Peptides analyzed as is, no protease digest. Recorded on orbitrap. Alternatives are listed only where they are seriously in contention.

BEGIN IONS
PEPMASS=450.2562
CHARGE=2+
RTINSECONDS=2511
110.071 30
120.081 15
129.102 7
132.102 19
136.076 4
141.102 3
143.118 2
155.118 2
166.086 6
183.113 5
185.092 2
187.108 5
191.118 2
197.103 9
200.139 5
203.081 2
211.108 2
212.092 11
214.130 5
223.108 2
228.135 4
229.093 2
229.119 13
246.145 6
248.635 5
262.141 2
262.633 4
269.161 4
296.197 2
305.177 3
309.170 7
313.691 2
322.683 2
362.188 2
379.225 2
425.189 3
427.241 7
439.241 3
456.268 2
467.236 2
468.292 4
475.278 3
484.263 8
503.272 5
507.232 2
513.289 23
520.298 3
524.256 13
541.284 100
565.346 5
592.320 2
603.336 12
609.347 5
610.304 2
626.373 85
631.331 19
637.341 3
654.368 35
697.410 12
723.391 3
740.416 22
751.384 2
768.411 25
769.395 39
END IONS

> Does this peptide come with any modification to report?
No modification to report.

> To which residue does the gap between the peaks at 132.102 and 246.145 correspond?
The residue matching the gap of 114.043 is asparagine (N), residue mass 114.043.

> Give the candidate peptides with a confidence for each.
GRVNGGLNL - confident, 99%

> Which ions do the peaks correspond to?
y1 at 132.102, b2-NH3 at 197.103, b2 at 214.130, y2-H2O at 228.135, internal-NGG at 229.093, y2-NH3 at 229.119, y2 at 246.145, b6-H2O^2+ at 262.141, b6-NH3^2+ at 262.633, b4 at 427.241, a5 at 456.268, b5-NH3 at 467.236, b5 at 484.263, a6 at 513.289, b6-NH3 at 524.256, b6 at 541.284, a7 at 626.373, b7-NH3 at 637.341, b7 at 654.368, a8 at 740.416, b8-NH3 at 751.384, b8 at 768.411